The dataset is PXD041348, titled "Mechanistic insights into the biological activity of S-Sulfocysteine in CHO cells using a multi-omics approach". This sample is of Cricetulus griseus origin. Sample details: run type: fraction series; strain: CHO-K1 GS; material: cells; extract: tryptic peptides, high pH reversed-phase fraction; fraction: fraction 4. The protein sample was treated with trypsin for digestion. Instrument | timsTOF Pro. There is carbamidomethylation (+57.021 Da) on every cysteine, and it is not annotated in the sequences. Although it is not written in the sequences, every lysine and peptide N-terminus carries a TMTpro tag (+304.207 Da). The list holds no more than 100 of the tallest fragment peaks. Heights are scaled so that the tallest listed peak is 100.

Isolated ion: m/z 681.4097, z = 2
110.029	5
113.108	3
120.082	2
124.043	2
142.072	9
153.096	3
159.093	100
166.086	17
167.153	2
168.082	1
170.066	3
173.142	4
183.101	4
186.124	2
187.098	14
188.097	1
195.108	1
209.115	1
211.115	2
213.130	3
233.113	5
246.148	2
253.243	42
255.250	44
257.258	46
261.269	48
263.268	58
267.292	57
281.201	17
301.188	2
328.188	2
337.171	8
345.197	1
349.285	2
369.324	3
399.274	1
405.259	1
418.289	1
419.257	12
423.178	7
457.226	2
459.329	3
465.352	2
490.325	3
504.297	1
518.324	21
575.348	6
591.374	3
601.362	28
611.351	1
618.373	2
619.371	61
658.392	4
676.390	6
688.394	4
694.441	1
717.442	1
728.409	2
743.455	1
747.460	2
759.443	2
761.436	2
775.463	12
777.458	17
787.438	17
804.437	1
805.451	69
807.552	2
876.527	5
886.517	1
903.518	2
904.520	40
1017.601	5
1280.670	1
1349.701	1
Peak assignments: y2 (246.148); b1 (419.257); b2 (518.324); b3 (619.371); b4 (805.451); b5 (904.520); b6 (1017.601); y3-NH3 (328.188); b3-H2O (601.362); b4-H2O (787.438); b5-H2O (886.517); a2 (490.325); a3 (591.374); a4 (777.458); a5 (876.527); Imm-W (159.093)
Top hit: NVTWVIVNL (confidence 99%)
PTMs: only the fixed ones; Molecular formula: C58[13C]7H105N13[15N]2O16; Calculated mass: 1360.8039 Da; Bonds covered: 7 of 8; Observed mass: 1360.805 Da